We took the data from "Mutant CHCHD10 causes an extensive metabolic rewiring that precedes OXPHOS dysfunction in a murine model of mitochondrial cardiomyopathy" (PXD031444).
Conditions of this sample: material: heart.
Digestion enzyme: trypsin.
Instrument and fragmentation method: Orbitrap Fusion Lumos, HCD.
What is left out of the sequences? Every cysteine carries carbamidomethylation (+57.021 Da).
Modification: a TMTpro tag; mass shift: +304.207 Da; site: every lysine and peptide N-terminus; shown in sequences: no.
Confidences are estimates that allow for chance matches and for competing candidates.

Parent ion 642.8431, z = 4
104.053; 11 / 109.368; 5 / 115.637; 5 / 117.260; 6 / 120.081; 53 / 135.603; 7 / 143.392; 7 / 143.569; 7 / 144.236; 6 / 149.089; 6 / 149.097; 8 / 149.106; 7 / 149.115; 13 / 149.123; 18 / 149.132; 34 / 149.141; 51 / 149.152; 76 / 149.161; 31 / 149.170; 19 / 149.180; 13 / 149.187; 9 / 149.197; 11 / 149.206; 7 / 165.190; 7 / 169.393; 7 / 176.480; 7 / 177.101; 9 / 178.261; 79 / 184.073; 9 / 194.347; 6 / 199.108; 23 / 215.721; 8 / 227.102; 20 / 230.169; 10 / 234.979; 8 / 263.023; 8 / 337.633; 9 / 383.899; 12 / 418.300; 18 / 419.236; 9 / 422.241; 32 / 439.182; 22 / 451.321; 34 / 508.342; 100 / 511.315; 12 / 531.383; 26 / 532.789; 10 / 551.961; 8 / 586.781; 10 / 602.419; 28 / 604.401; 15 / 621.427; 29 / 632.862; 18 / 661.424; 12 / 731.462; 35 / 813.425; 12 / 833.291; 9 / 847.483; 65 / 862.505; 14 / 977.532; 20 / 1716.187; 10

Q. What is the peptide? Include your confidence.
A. LLAEMDSQFDSTTGFLGK
Estimated confidence: 99%

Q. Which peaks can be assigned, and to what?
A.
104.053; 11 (immonium M) / 109.368; 5 (?) / 115.637; 5 (?) / 117.260; 6 (?) / 120.081; 53 (immonium F) / 135.603; 7 (?) / 143.392; 7 (?) / 143.569; 7 (?) / 144.236; 6 (?) / 149.089; 6 (?) / 149.097; 8 (?) / 149.106; 7 (?) / 149.115; 13 (?) / 149.123; 18 (?) / 149.132; 34 (?) / 149.141; 51 (?) / 149.152; 76 (?) / 149.161; 31 (?) / 149.170; 19 (?) / 149.180; 13 (?) / 149.187; 9 (?) / 149.197; 11 (?) / 149.206; 7 (?) / 165.190; 7 (?) / 169.393; 7 (?) / 176.480; 7 (?) / 177.101; 9 (?) / 178.261; 79 (?) / 184.073; 9 (?) / 194.347; 6 (?) / 199.108; 23 (?) / 215.721; 8 (?) / 227.102; 20 (?) / 230.169; 10 (?) / 234.979; 8 (?) / 263.023; 8 (?) / 337.633; 9 (?) / 383.899; 12 (?) / 418.300; 18 (b1) / 419.236; 9 (?) / 422.241; 32 (?) / 439.182; 22 (?) / 451.321; 34 (y1) / 508.342; 100 (y2) / 511.315; 12 (?) / 531.383; 26 (b2) / 532.789; 10 (?) / 551.961; 8 (?) / 586.781; 10 (?) / 602.419; 28 (b3) / 604.401; 15 (y3-NH3) / 621.427; 29 (y3) / 632.862; 18 (?) / 661.424; 12 (?) / 731.462; 35 (b4) / 813.425; 12 (?) / 833.291; 9 (?) / 847.483; 65 (?) / 862.505; 14 (b5) / 977.532; 20 (b6) / 1716.187; 10 (?)

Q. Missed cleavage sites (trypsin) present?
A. Count: 0.

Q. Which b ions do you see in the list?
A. b1, b2, b3, b4, b5 and b6.

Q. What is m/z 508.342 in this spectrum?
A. The ion y2 gives the peak at m/z 508.342; it corresponds to the last 2 residues (GK), charge 1+.

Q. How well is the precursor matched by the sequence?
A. That is an error of -0.2 ppm, since the calculated m/z is 642.8432.